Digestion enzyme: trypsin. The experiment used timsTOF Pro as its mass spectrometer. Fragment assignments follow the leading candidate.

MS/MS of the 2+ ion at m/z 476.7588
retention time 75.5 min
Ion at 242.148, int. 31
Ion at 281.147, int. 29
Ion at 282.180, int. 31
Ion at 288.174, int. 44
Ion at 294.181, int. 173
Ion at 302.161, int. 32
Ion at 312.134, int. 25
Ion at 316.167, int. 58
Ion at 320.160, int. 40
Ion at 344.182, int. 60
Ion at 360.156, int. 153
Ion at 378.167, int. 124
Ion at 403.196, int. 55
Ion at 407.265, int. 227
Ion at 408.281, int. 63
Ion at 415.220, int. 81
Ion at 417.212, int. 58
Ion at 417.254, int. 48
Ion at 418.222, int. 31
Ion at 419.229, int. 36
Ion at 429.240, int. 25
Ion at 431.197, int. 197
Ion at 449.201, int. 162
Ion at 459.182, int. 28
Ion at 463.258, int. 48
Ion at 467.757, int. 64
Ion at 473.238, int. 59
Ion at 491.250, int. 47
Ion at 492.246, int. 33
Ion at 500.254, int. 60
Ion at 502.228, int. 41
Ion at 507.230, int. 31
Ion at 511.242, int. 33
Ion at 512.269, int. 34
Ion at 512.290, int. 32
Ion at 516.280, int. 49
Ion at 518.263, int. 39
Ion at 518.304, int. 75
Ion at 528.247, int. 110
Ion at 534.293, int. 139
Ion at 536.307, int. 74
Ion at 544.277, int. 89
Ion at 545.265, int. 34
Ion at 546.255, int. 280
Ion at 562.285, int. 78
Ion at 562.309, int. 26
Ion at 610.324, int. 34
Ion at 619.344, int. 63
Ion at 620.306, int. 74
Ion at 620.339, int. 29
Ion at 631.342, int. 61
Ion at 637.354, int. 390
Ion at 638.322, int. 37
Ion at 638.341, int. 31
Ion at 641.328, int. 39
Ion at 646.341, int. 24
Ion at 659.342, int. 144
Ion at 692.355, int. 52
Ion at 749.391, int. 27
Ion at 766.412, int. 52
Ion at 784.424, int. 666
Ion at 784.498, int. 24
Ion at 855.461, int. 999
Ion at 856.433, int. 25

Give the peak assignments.
y7 (855.461); y6 (784.424); y5 (637.354); b5 (546.255); y3 (407.265); y2 (294.181); internal AFTE (449.201); internal FTE-H2O (360.156); b6 (659.342); internal FTE (378.167); b5-H2O (528.247); y4 (536.307); p-H2O^2 (467.757); y5-H2O (619.344); a6 (631.342); internal TEL (344.182); b3 (316.167); b4 (417.212); y6-H2O (766.412); internal FTEL (491.250); a3 (288.174); internal AFT (320.160); a5 (518.263); b6-H2O (641.328); y7-H2O^2 (419.229)

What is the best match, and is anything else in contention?
PAFTELFK
Estimated confidence: high, 99%

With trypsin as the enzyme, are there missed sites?
No site was missed.